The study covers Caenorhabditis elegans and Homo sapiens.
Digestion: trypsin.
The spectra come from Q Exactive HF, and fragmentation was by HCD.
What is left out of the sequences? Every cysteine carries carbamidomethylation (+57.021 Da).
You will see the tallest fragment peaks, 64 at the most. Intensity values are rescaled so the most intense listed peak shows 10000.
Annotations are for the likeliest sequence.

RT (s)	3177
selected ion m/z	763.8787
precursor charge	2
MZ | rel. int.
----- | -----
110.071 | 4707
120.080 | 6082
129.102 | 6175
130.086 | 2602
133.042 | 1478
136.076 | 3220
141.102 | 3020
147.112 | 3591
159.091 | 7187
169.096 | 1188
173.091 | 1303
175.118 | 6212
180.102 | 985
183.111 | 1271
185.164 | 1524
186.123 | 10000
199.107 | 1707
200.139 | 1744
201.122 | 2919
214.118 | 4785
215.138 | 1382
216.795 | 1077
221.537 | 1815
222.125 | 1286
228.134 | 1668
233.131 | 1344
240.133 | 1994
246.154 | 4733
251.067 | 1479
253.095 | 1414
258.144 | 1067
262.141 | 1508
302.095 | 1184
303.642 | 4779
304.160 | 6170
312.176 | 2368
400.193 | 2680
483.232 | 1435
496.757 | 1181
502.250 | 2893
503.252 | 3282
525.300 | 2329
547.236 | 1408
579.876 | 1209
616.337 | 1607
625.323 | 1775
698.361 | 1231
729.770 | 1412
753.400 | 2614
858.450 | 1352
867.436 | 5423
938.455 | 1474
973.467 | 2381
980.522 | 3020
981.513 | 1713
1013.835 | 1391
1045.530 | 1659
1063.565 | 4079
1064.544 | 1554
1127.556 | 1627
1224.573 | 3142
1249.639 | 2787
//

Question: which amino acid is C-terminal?
Arginine (R)

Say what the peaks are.
y1 +R at 175.118, y2 +A at 246.154, y4 +QE at 503.252, y5 +L at 616.337, y6 +H at 753.400, y7 +N at 867.436, y8 +I at 980.522, y9 +M(+15.99) at 1127.556, b2 +NV at 214.118, b3 +W at 400.193, b4 +M(+15.99) at 547.236, y9-CH4SO at 1063.565, y10-CH4SO at 1249.639, b4-CH4SO at 483.232, a2 at 186.123, imm(H) at 110.071, imm(W) at 159.091

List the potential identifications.
NVWM(+15.99)INHLQEAR - very high